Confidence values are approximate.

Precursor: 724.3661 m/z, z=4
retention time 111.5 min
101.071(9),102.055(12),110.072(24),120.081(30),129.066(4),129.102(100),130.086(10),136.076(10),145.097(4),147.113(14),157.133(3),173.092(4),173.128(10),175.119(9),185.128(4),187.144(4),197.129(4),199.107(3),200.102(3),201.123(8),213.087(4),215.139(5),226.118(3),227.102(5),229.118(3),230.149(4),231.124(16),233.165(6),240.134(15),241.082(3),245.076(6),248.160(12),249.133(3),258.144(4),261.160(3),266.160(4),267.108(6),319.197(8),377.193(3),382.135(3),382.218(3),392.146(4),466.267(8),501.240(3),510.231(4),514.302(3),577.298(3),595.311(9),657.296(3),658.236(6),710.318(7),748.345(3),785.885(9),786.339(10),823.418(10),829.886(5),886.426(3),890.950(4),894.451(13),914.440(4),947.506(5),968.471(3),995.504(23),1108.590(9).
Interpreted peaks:
147.113,y1
248.160,y2
319.197,y3
466.267,y4
595.311,y5
823.418,y7
894.451,y8
995.504,y9
1108.590,y10
890.950,y16 2+
947.506,y17 2+
266.160,b2
510.231,b4
657.296,b5
786.339,b6
914.440,b7
501.240,b8 2+
829.886,b14 2+
129.102,y1-H2O
130.086,y1-NH3
230.149,y2-H2O
577.298,y5-H2O
249.133,b2-NH3
377.193,b3-H2O
145.097,internal-TA-CO
157.133,internal-AL-CO
173.092,internal-TA
173.128,internal-SL-CO
185.128,internal-AL
187.144,internal-IT-CO
197.129,internal-IT-H2O
200.102,internal-AQ
201.123,internal-SL
215.139,internal-IT
229.118,internal-LD
240.134,internal-EK-H2O
245.076,internal-ED
258.144,internal-EK
267.108,internal-HE
382.135,internal-HED
392.146,internal-EDF
101.071,imm(Q)
102.055,imm(E)
110.072,imm(H)
120.081,imm(F)
Hits:
  KHEDFEKSLSAQEEKITALDEFATK, probability 99%
Molecular formula: C127H200N32O45 | Precursor mass error: +0.3 ppm | Explained intensity: 81% | Protein match: Spectrin alpha chain, non-erythrocytic 1 (SPTAN1, Q13813) | Protein positions: 508-532 | Taxon: Homo sapiens | Order not shown by the fragments: K1-H2, E3-D4, S10-E14, L19-D20

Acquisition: The sample derives from Homo sapiens. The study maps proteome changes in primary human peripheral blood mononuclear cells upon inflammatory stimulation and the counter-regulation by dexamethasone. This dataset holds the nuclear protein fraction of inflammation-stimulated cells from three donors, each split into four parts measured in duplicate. The sample: material: peripheral blood mononuclear cells; treatment: inflammatory stimulation; extract: nuclear proteins; method: Q Exactive LC-MS/MS. The peptides come from proteins digested with trypsin. Fragmentation technique: HCD.